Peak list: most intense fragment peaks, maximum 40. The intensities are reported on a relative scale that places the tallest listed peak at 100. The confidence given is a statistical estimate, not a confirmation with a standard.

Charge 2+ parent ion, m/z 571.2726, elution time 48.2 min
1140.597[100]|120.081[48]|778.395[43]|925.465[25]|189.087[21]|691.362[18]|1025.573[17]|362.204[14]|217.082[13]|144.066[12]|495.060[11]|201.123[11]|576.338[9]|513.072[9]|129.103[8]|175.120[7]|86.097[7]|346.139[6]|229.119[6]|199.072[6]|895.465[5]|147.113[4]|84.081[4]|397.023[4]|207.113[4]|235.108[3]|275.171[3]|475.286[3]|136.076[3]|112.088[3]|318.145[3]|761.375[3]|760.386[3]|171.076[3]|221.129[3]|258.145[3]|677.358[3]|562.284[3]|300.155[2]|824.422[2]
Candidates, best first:
1. DTFSDTLSQK (0.99)
Modifications: none | Elemental formula: C48H76N12O20 | Monoisotopic mass: 1140.5299 Da | Mass error: +0.7 ppm | Intensity explained: 57% | Source protein: SLIT-ROBO Rho GTPase-activating protein 1 (SRGAP1, Q7Z6B7) | Position in protein: 804-813 | Species: Homo sapiens | Neutral mass: 1140.531 Da | Stretches of unproven order: D1-T2
Annotation: {"84.08": "immonium K-NH3", "86.10": "immonium L/I", "120.08": "immonium F", "129.10": "y1-H2O", "147.11": "y1", "189.09": "a2", "199.07": "b2-H2O", "201.12": "int(LS)", "207.11": "int(FS-CO)", "217.08": "b2", "235.11": "int(FS)", "258.15": "y2-NH3", "275.17": "y2", "346.14": "b3-H2O", "362.20": "y3", "475.29": "y4", "576.34": "y5", "691.36": "y6", "760.39": "y7-H2O", "761.38": "y7-NH3", "778.40": "y7", "925.47": "y8"}

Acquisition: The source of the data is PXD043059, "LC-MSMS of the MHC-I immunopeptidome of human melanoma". Origin (species): Homo sapiens. Sample details: extract: MHC class I immunoprecipitated peptides. Protease: none. Instrument: orbitrap.